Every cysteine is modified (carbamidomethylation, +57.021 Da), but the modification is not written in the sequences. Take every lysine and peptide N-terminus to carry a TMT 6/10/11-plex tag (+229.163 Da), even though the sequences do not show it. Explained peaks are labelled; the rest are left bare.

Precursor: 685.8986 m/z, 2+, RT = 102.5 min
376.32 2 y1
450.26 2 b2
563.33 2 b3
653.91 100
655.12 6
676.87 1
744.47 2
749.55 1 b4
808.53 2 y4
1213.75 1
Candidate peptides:
1. GYIWM[Oxidation]VK (probable)
PTMs: oxidation on M5; Calculated mass: 1369.7834 Da; Matched intensity: 7%; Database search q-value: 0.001; From protein: Cysteine proteinase 3 (PAPYR_4422, A0ABQ8UKC4); Protein positions: 302-308; Taxon: Paratrimastix pyriformis; Neutral mass: 1369.783 Da

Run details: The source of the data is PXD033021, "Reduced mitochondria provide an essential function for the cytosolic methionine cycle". The sample was prepared from Paratrimastix pyriformis. Digestion protease: trypsin. Recorded with CID fragmentation (instrument: Orbitrap Fusion). MS2 resolution: low (0.5 m/z tolerance).